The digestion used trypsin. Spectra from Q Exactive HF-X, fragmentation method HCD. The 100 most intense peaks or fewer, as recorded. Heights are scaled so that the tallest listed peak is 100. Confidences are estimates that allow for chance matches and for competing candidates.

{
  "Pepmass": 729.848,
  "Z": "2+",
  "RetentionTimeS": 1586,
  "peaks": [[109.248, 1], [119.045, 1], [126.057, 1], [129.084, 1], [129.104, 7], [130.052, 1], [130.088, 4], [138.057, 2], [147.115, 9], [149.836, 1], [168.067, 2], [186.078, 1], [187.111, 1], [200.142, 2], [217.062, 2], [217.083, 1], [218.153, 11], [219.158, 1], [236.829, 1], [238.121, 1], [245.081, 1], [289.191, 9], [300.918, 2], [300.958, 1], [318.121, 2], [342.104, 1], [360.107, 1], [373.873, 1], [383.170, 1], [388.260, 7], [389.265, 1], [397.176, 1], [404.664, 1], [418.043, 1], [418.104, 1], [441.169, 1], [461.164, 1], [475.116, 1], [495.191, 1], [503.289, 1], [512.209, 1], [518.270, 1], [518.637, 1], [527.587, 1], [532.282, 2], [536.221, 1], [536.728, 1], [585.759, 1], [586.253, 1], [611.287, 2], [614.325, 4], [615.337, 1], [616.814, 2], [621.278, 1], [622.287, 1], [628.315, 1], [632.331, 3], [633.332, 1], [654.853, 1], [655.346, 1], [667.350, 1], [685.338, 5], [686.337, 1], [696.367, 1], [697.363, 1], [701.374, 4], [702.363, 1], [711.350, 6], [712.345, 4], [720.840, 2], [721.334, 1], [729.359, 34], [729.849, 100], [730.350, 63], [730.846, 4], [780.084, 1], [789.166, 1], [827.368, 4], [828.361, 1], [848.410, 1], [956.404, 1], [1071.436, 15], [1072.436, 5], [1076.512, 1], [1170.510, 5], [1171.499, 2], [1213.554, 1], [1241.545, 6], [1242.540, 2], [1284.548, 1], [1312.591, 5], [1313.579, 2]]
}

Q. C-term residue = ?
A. It is lysine (K).

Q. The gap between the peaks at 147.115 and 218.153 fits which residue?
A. The gap is 71.038, which matches alanine (A), residue mass 71.037.

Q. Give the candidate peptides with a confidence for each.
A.
1. [Gln->pyro-Glu]-QDREVTDEDVAAK (confident, 99%)

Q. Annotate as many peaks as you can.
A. 729.849 -> parent++ | 730.350 -> parent++ isotope | 1071.436 -> b9 | 218.153 -> y2 | 147.115 -> y1 | 289.191 -> y3 | 129.104 -> y1-H2O | 388.260 -> y4 | 1241.545 -> b11 | 1072.436 -> b9 isotope | 1170.510 -> b10 | 1312.591 -> b12 | 827.368 -> b7 | 730.846 -> parent++ 2nd isotope | 614.325 -> y6-H2O | 130.088 -> y1-NH3 | 632.331 -> y6 | 1242.540 -> b11 isotope | 200.142 -> y2-H2O | 720.840 -> parent-H2O++ | 611.287 -> b5 | 616.814 -> y11++ | 389.265 -> y4 isotope | 536.221 -> b9++ | 495.191 -> b4-NH3 | 585.759 -> b10++ | 956.404 -> b8 | 503.289 -> y5 | 245.081 -> internal-DE | 360.107 -> internal-DED | 848.410 -> y8 | 1213.554 -> a11 | 512.209 -> b4 | 633.332 -> y6 isotope | 1076.512 -> y10 | 219.158 -> y2 isotope | 217.083 -> internal-TD | 621.278 -> b11++ | 383.170 -> b3